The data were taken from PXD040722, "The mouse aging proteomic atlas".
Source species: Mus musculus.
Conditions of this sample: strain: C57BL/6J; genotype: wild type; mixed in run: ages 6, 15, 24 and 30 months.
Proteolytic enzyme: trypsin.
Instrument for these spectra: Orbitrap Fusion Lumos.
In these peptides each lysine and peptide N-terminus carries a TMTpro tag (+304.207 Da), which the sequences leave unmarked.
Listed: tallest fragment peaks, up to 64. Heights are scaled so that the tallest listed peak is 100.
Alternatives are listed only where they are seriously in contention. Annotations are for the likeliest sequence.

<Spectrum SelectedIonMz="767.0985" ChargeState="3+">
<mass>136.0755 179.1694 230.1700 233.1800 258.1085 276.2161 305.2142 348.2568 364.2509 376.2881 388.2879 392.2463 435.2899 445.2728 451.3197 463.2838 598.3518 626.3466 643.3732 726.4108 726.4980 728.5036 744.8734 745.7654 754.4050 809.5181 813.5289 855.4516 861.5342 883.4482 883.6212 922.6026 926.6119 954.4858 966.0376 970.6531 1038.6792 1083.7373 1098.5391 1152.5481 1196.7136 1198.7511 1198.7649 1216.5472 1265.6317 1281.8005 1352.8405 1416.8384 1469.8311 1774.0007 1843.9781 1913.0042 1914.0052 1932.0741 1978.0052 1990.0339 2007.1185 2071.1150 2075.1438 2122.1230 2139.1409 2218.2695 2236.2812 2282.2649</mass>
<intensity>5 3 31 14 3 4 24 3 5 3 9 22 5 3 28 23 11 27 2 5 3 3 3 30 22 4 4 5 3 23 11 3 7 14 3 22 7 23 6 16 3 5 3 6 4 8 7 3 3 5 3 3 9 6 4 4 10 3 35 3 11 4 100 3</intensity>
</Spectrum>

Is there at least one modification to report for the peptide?
Yes, it bears oxidation on M7.

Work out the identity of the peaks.
y1 +K (451.32) | y2 +K (883.62) | y3 +S (970.65) | y4 +I (1083.74) | y5 +D (1198.76) | y7 +AM[Oxidation] (1416.84) | b1 +S (392.25) | b2 +A (463.28) | b3 +Y (626.35) | b4 +Q (754.41) | b5 +E (883.45) | b6 +A (954.49) | b8 +M[Oxidation]D (1216.55) | y6-64 (1281.80) | y7-64 (1352.84) | b2-18 (445.27) | b8-64 (1152.55) | b9-64 (1265.63) | a1 (364.25) | a2 (435.29) | a3 (598.35) | a4 (726.41) | a5 (855.45) | precursor-64^3 (745.77) | Imm-Y (136.08) | intact tag (305.21)

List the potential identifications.
1. SAYQEAM[Oxidation]DISKK, high, 99%

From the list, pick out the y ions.
y1, y2, y3, y4, y5 and y7.

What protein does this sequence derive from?
14-3-3 protein sigma (Sfn, O70456), residues 149 to 160.